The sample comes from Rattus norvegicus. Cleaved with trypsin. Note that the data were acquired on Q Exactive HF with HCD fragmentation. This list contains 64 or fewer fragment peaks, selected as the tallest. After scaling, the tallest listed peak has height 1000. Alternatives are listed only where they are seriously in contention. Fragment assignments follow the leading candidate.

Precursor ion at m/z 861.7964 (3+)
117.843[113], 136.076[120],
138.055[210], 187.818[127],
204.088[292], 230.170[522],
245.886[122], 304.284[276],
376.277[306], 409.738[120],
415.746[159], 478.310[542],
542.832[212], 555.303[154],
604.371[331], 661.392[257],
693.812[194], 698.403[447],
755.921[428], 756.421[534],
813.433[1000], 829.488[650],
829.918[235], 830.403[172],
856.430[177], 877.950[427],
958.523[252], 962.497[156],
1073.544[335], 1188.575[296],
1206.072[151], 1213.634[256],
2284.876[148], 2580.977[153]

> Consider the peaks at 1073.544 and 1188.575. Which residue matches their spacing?
The gap is 115.031, which matches aspartate (D), residue mass 115.027.

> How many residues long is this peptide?
17 residues.

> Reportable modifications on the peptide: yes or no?
Yes. What should be reported: a TMT 6/10/11-plex tag on the N-terminus, a TMT 6/10/11-plex tag on K1 and a TMT 6/10/11-plex tag on K17.

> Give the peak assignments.
230.170 is whole tag, 376.277 is y1, 478.310 is b4++, 542.832 is b5++, 604.371 is y3, 661.392 is y4, 698.403 is b8++, 755.921 is b9++, 756.421 is b9++ isotope, 813.433 is b10++, 829.488 is y6, 877.950 is b11++, 958.523 is y7, 1073.544 is y8, 1188.575 is y9

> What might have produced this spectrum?
[+229.1629]-K[+229.1629]RPDEVPDDDEPAGPMK[+229.1629]
P(correct): 0.99

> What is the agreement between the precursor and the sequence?
The theoretical value, m/z 861.7946, yields a relative error of +2.1 ppm.

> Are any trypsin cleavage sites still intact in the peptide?
The sequence shows 1: after K1.

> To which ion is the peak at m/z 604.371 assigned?
At m/z 604.371: y3, corresponding to the last 3 residues (PMK), charge 1+.

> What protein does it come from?
Isoform 1 of Neuroplastin (Nptn, P97546-1), residues 247 to 263; it is shared, with other genes numbering 2.